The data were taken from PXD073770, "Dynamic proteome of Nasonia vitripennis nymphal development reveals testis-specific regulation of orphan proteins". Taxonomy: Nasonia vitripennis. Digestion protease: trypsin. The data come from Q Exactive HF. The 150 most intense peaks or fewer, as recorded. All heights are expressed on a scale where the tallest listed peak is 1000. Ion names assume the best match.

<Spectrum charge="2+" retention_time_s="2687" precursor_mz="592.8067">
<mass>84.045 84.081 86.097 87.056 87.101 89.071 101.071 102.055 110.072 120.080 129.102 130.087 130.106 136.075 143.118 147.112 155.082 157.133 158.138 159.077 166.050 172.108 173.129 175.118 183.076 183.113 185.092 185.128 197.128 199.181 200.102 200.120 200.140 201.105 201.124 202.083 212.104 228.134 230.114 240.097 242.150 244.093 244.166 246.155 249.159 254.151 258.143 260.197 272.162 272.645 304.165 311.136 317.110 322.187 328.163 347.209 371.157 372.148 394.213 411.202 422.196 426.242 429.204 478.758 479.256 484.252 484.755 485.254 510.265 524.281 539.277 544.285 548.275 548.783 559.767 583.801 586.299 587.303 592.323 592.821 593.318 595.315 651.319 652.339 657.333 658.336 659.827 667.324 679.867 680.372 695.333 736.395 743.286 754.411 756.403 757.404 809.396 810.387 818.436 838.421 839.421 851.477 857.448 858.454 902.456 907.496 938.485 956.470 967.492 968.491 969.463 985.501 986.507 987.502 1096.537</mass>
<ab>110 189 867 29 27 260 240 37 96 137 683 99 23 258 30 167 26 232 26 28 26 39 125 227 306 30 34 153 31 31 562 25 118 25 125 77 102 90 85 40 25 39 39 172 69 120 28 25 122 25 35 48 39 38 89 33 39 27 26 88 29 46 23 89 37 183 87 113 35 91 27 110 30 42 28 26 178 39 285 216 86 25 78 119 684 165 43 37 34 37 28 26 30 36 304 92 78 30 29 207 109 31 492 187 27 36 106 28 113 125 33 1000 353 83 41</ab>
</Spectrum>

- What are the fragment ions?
  84.045 → immonium Q-NH3
101.071 → immonium Q
120.080 → immonium F
136.075 → immonium Y
172.108 → a2
173.129 → internal TV-CO
175.118 → y1
183.076 → b2-NH3
183.113 → internal TV-H2O
200.102 → b2
201.105 → b2 13C
201.124 → internal TV
212.104 → internal QT-H2O
230.114 → internal QT
254.151 → internal TVA-H2O
272.162 → internal TVA
311.136 → b3-NH3
322.187 → y2
328.163 → b3
411.202 → b4-H2O
429.204 → b4
484.252 → y8-H2O²⁺
484.755 → y8-H2O²⁺ 13C
510.265 → b5-H2O
548.275 → y9-H2O²⁺
583.801 → precursor-H2O²⁺
586.299 → y4
587.303 → y4 13C
657.333 → y5
658.336 → y5 13C
756.403 → y6
757.404 → y6 13C
857.448 → y7
858.454 → y7 13C
967.492 → y8-H2O
968.491 → y8-NH3
985.501 → y8
986.507 → y8 13C
1096.537 → y9-NH3

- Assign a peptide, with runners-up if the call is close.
  AQQTVATYFR
Confidence: near certain